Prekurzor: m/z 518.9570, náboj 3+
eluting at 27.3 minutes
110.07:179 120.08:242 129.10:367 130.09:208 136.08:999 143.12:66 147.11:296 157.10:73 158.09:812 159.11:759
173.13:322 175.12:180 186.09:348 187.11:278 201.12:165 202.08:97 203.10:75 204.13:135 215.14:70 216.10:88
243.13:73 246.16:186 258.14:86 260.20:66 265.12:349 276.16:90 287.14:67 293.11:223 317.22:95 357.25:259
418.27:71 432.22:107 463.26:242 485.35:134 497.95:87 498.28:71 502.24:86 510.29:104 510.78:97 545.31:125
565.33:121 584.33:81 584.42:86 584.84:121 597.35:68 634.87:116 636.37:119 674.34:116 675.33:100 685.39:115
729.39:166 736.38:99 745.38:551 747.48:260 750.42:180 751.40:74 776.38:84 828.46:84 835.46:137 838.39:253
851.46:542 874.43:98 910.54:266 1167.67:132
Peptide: [Carbamidomethyl]-GATTSGLYYVKPLK (confidence 70%)
Measured neutral mass: 1553.849 Da
Labelled peaks: Y immonium (136.08) | a2 (158.09) | y1-H2O (129.10) | b2 (186.09) | y1 (147.11) | y7 (910.54) | y6 (747.48) | y3 (357.25) | y1-NH3 (130.09) | y4 (485.35) | y10 (1167.67) | y11++ (634.87) | y12++ (685.39) | y5 (584.42) | SGL internal (258.14) | y10++ (584.33) | b3 (287.14) | y2 (260.20)

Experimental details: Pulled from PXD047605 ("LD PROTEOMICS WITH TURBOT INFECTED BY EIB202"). This sample is of Scophthalmus maximus origin. Sample details: material: liver lipid droplets; time: 48 hours post-injection; treatment: PBS injection (control). Digestion: trypsin. The mass spectrometer used was Q Exactive HF, with HCD as the fragmentation method.